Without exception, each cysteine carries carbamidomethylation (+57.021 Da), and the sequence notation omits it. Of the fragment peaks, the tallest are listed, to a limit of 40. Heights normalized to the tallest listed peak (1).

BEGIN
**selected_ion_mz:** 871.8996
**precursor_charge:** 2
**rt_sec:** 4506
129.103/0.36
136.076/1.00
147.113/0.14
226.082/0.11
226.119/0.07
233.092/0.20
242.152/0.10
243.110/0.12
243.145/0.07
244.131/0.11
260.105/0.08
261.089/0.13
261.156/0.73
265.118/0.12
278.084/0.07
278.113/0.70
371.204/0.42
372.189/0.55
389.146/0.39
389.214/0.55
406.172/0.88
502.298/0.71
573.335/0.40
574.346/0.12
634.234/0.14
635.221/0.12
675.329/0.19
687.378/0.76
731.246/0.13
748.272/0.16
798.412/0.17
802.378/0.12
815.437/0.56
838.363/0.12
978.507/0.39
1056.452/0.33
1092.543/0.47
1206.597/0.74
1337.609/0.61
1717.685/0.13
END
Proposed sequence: YNQMNNYQNALQNK, 0.99
Molecular formula: C73H111N23O25S
Calculated monoisotopic mass: 1741.7842 Da
Explained intensity: 76%
Bond coverage: 11 of 13
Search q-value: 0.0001
Neutral mass: 1741.785 Da
Residues whose order the peaks leave open: Y1-N2, M4-N5
Interpreted peaks: y1-H2O at 129.103 | imm. Y at 136.076 | y1 at 147.113 | internal LQ at 242.152 | internal NQ at 243.110 | y2-H2O at 243.145 | y2-NH3 at 244.131 | b2-H2O at 260.105 | b2-NH3 at 261.089 | y2 at 261.156 | b2 at 278.113 | y3-H2O at 371.204 | y3-NH3 at 372.189 | b3-NH3 at 389.146 | y3 at 389.214 | b3 at 406.172 | y4 at 502.298 | y5 at 573.335 | b5-NH3 at 634.234 | y6 at 687.378 | b6-NH3 at 748.272 | y7-NH3 at 798.412 | y7 at 815.437 | y8 at 978.507 | y9 at 1092.543

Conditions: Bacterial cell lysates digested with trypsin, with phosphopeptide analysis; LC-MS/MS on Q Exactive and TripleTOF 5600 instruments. Sample details: organism: Helicobacter pylori. Digestion was done with trypsin.